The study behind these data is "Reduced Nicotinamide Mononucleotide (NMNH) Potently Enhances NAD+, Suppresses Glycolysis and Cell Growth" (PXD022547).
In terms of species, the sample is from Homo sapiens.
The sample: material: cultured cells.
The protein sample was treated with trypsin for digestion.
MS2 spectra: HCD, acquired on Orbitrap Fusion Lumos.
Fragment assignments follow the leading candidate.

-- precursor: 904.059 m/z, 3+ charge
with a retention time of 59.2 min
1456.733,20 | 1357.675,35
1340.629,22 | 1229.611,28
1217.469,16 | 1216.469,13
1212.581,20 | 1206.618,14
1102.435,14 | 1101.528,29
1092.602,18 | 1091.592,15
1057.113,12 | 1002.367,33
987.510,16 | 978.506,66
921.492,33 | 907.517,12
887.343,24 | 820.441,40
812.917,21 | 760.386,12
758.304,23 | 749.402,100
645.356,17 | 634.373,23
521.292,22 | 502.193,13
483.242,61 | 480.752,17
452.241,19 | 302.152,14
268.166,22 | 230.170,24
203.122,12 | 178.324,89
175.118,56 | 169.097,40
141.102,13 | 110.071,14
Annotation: 175.118 -> y_1 | 483.242 -> y_4 | 758.304 -> y_6 | 887.343 -> y_7 | 1002.367 -> y_8 | 1216.469 -> y_10 | 521.292 -> b_3 | 634.373 -> b_4 | 749.402 -> b_5 | 820.441 -> b_6 | 921.492 -> b_7 | 978.506 -> b_8 | 1091.592 -> b_9 | 110.071 -> H immonium | 230.170 -> intact tag | 1092.602 -> b_9 isotope | 1217.469 -> y_10 isotope
Top hit: [TMT6plex]-GFSLDATGLNC[Carbamidomethyl]EDVDEC[Carbamidomethyl]DGNHR, probability 99%
Modifications: a TMT 6/10/11-plex tag on the N-terminus, carbamidomethylation on C11 and carbamidomethylation on C17
Monoisotopic mass: 2709.1598 Da
Backbone bonds with an ion: 13 of 21
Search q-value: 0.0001
Protein match: Fibrillin-2 (FBN2, P35556)
Organism: Homo sapiens